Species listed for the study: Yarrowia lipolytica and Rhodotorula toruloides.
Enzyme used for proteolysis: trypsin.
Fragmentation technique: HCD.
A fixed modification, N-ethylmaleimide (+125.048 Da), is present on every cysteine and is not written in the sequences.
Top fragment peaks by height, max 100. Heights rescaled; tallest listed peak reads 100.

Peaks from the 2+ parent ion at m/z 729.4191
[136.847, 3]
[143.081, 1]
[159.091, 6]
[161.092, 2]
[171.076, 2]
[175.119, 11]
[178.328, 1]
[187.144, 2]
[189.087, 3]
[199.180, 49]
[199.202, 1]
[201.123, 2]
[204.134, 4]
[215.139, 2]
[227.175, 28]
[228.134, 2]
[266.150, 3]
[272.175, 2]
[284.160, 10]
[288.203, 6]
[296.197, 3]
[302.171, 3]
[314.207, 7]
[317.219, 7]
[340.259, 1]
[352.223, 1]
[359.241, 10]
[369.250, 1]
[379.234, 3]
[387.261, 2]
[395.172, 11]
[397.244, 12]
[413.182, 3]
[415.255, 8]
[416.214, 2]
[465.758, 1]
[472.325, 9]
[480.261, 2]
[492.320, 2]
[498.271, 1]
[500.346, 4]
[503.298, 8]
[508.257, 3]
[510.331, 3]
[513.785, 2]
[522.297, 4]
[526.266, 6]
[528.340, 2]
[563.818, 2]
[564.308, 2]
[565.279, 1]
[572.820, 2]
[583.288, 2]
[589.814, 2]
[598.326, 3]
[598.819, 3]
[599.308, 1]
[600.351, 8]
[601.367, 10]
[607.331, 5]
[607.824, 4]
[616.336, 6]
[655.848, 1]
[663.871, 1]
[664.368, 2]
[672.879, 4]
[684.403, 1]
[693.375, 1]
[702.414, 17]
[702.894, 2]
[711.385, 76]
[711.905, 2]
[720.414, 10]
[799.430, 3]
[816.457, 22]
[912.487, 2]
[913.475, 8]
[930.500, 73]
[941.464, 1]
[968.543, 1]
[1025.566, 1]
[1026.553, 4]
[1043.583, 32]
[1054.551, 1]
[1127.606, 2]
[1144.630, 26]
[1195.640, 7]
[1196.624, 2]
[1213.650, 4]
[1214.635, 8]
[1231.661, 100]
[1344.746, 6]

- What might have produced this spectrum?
  ILSTLNNTELAIR
Estimated probability: 99%

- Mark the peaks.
  internal ST-CO 161.092
internal ST-H2O 171.076
y1 175.119
internal TL-CO 187.144
internal ST 189.087
a2 199.180
internal LS 201.123
internal TL 215.139
b2 227.175
internal LN 228.134
internal LST-H2O 284.160
y2 288.203
b3-H2O 296.197
internal LST 302.171
b3 314.207
y3 359.241
a4 387.261
b4-H2O 397.244
b4 415.255
internal STLN 416.214
y8^2+ 465.758
y4 472.325
a5 500.346
b5-H2O 510.331
y9-NH3^2+ 513.785
y9^2+ 522.297
b5 528.340
y10-H2O^2+ 563.818
y10-NH3^2+ 564.308
y10^2+ 572.820
y5 601.367
y11-H2O^2+ 607.331
y11-NH3^2+ 607.824
y11^2+ 616.336
y12-H2O^2+ 663.871
y12-NH3^2+ 664.368
y12^2+ 672.879
y6-H2O 684.403
y6 702.414
p-H2O^2+ 720.414
y7-NH3 799.430
y7 816.457
y8-H2O 912.487
y8-NH3 913.475
y8 930.500
y9-H2O 1025.566
y9-NH3 1026.553
y9 1043.583
y10-NH3 1127.606
y10 1144.630
y11-H2O 1213.650
y11-NH3 1214.635
y11 1231.661
y12 1344.746

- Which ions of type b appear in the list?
  b2, b3, b4 and b5.

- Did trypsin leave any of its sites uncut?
  There are none.